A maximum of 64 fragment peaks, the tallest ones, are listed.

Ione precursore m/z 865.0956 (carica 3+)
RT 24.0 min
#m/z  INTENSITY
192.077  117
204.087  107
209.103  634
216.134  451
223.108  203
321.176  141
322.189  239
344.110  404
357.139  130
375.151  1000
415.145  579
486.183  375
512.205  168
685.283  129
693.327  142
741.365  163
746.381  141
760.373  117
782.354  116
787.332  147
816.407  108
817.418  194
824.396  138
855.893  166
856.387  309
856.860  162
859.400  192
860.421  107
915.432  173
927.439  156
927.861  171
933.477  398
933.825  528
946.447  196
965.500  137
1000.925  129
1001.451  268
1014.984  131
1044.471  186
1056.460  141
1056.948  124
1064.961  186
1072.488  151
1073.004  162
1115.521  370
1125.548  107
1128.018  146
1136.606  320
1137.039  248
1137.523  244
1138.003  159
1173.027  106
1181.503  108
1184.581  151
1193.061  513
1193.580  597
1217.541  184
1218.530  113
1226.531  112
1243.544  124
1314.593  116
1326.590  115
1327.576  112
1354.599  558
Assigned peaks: 746.381 [y6], 817.418 [y7 +A], 946.447 [y8 +E], 209.103 [b2 +AH], 322.189 [b3 +L], 760.373 [b13(2+)], 321.176 [y5-18(2+)], 1184.581 [y10-18], 1128.018 [y19-17(2+)], 915.432 [b16-18(2+)], 1073.004 [b19-18(2+)]
Likeliest peptide: AHLQDVNRELTNQQEASVERQQ [good, 90%]
Molecular formula: C105H173N37O40
Error: +0.4 ppm
Share of listed intensity explained: 16%
Bond coverage: 6 of 21
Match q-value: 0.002
Protein's organism: Homo sapiens

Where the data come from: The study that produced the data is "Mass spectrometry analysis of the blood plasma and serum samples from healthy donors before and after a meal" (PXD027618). Sampled organism(s): Homo sapiens. Recorded for this sample: material: blood serum; clinical group: healthy; extract: endogenous peptides (below 10 kDa ultrafiltrate, C18 desalted). No protease step here; the peptides were measured undigested. The mass spectrometer was Q Exactive HF.